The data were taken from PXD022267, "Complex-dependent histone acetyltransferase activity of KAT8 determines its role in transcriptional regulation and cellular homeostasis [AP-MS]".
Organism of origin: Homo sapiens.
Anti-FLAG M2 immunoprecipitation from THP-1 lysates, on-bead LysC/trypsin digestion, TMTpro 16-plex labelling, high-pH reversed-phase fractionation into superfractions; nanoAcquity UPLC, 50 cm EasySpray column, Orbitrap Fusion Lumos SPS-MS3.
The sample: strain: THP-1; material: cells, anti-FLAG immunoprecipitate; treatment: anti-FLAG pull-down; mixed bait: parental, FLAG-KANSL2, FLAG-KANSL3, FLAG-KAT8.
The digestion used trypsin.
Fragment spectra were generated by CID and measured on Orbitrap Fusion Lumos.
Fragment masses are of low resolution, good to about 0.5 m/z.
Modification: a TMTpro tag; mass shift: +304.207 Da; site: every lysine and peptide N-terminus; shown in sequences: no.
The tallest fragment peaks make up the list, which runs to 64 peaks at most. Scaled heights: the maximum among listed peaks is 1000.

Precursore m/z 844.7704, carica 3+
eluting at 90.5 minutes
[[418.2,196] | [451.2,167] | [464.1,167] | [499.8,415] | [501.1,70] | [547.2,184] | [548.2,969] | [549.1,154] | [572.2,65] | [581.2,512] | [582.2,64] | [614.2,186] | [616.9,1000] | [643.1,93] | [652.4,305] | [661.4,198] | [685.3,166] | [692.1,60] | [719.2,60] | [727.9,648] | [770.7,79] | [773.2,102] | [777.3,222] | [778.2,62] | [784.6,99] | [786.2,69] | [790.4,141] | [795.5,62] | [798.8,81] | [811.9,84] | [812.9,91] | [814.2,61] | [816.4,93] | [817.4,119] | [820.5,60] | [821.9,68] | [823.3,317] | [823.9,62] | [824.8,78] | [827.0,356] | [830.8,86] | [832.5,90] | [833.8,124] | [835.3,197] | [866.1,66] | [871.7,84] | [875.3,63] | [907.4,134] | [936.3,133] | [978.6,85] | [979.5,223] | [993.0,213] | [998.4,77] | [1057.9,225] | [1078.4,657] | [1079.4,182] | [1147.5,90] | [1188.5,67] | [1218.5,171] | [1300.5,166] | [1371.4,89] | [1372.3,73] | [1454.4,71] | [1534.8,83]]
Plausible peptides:
#1 IEGDM[Oxidation]IVC[Trioxidation]AAYAHELPK, 90%
Modifications: oxidation on M5 and trioxidation on C8 | Molecular formula: C98[13C]14H180N22[15N]4O35S2 | Calculated mass: 2531.2897 Da | Error: -0.1 ppm | Backbone bonds with an ion: 15 of 16 | Protein: Large ribosomal subunit protein uL18 (RPL5, P46777) | Protein's organism: Homo sapiens | Neutral mass: 2531.289 Da | Residues whose order the peaks leave open: G3-D4
Identified fragments: 418.2: b1, 451.2: y1, 464.1: y5++, 499.8: y6++, 547.2: b2, 548.2: y2, 549.1: y2 isotope, 581.2: y7++, 616.9: y8++, 652.4: y9++, 661.4: y3, 727.9: y10++, 777.3: y11++, 790.4: y4, 824.8: y12-H2O++, 833.8: y12++, 871.7: b13++, 907.4: y13++, 936.3: b14++, 979.5: b6, 993.0: b15++, 998.4: y6, 1057.9: y16++, 1078.4: b7, 1079.4: b7 isotope, 1300.5: b9, 1371.4: b10, 1372.3: b10 isotope